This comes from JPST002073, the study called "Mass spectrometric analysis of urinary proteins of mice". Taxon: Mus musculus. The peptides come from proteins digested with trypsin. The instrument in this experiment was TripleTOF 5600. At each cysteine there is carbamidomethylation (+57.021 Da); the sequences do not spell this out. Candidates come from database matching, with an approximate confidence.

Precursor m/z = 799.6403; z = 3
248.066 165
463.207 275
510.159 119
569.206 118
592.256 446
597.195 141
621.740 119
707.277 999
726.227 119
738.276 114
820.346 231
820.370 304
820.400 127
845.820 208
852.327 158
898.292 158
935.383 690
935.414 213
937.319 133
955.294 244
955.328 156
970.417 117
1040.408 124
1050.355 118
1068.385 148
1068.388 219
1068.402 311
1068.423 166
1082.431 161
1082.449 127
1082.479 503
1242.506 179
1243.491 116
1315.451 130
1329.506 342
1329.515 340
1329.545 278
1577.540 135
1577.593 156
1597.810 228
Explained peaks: b2 at 248.066 | y3 at 463.207 | int(SCFD) at 510.159 | y4 at 592.256 | b5 at 597.195 | y9 2+ at 621.740 | y5 at 707.277 | b6 at 726.227 | y6 at 820.370 | b8 at 898.292 | y7 at 935.383 | b9 at 955.294 | b10 at 1068.388 | y8 at 1082.449 | y9 at 1242.506 | b12 at 1315.451 | y10 at 1329.515 | b14 at 1577.540
Candidates, best first: {"CSEGYEGDGISCFDIDECQR": "secure, 99%"}
Precursor error: -0.0 ppm; Share of listed intensity explained: 54%; Bond coverage: 13 of 19; Protein match: Pro-epidermal growth factor (Egf, P01132); Order not shown by the fragments: C1-S2, E3-Y5, G7-D8, C18-R20